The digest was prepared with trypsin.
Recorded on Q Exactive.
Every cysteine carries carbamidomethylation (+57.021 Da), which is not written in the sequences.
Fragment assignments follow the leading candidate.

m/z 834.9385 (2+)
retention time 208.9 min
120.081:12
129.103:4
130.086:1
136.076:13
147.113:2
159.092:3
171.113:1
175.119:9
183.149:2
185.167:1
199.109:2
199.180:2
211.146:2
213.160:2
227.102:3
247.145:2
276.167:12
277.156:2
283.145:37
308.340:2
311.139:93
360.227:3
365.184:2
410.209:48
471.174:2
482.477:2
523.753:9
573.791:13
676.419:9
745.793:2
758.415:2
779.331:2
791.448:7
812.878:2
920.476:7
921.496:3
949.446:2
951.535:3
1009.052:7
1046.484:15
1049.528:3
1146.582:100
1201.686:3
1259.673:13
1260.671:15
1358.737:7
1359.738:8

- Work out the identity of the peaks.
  [(175.12, "y1"), (676.42, "y6"), (791.45, "y7"), (920.48, "y8"), (1049.53, "y9"), (1146.58, "y10"), (573.79, "y10^2"), (1259.67, "y11"), (1358.74, "y12"), (311.14, "b2"), (410.21, "b3"), (283.15, "a2"), (183.15, "int LP-CO"), (185.17, "int VL-CO"), (199.11, "int PE-CO"), (211.15, "int LP"), (213.16, "int VL"), (227.10, "int PE"), (247.15, "int FV"), (360.23, "int FVL"), (471.17, "int PEED"), (120.08, "imm(F)"), (136.08, "imm(Y)"), (1260.67, "y11 iso1"), (1359.74, "y12 iso1")]

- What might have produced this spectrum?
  {"YFVLPEEDFAALVR": "near certain"}